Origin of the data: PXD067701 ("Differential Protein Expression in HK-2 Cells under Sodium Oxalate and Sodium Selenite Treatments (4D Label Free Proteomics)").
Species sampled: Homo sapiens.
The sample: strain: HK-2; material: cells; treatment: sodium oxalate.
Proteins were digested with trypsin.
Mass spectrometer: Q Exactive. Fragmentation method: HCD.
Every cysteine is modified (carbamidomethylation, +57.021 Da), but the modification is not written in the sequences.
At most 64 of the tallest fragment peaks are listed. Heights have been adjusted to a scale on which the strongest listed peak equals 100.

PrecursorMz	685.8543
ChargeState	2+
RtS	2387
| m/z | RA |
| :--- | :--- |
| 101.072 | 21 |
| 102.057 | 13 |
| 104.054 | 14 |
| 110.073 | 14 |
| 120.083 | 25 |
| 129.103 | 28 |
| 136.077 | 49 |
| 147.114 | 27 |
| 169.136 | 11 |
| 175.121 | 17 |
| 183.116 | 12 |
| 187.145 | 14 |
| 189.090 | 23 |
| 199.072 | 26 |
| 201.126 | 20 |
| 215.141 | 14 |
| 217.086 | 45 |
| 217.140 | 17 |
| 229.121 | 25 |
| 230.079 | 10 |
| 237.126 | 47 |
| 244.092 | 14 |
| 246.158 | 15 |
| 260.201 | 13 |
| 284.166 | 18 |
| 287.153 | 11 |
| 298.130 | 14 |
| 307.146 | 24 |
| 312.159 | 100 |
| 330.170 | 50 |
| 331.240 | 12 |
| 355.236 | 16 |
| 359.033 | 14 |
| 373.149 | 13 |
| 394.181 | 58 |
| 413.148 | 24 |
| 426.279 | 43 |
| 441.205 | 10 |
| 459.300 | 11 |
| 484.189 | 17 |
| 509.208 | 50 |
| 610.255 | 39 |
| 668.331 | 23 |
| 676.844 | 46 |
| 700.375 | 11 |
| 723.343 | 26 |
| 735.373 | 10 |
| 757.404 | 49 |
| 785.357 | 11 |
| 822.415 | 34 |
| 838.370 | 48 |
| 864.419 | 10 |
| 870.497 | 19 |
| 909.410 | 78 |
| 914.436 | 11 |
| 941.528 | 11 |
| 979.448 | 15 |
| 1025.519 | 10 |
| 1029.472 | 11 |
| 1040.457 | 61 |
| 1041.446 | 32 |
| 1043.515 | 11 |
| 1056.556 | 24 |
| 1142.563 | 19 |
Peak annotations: 175.121 = y1 | 700.375 = y6 | 757.404 = y7 | 870.497 = y8 | 941.528 = y9 | 1056.556 = y10 | 413.148 = b3-NH3 | 484.189 = b4-NH3 | 101.072 = a1 | 287.153 = a2 | 676.844 = prec-H2O 2+ | 110.073 = H immonium
Sequence: QWDALGSLTHSR [90%]
PTMs: none
Formula: C59H91N19O19
Error: +14.7 ppm
Explained intensity: 16%
Bond coverage: 6 of 11
Specificity: one end was not made by the enzyme